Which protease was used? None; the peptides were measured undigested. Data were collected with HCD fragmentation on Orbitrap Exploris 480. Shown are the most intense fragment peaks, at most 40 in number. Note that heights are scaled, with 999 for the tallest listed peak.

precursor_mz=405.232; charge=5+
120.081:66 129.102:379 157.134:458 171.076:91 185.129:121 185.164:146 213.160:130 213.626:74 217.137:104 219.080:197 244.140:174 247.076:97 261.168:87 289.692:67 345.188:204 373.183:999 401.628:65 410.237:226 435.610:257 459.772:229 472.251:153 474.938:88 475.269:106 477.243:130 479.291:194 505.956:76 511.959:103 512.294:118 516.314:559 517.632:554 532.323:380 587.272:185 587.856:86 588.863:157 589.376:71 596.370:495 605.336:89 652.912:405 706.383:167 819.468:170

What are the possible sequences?
* RSEVDMLKIRSEFKRK 0.99

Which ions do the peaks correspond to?
- 373.18: b3
- 517.63: y12 3+
- 596.37: y9 2+
- 652.91: y10 2+
- 532.32: y8 2+
- 129.10: y1-H2O
- 435.61: y10 3+
- 410.24: b10 3+
- 345.19: a3
- 219.08: int DM-CO
- 479.29: y11 3+
- 587.27: b5
- 244.14: b2
- 472.25: b4
- 247.08: int DM
- 587.86: y9-NH3 2+
- 289.69: y4 2+
- 120.08: immonium F
- 401.63: parent-H2O 5+

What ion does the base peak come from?
That's b3 at m/z 373.183, in other words the first 3 residues (RSE), charge 1+.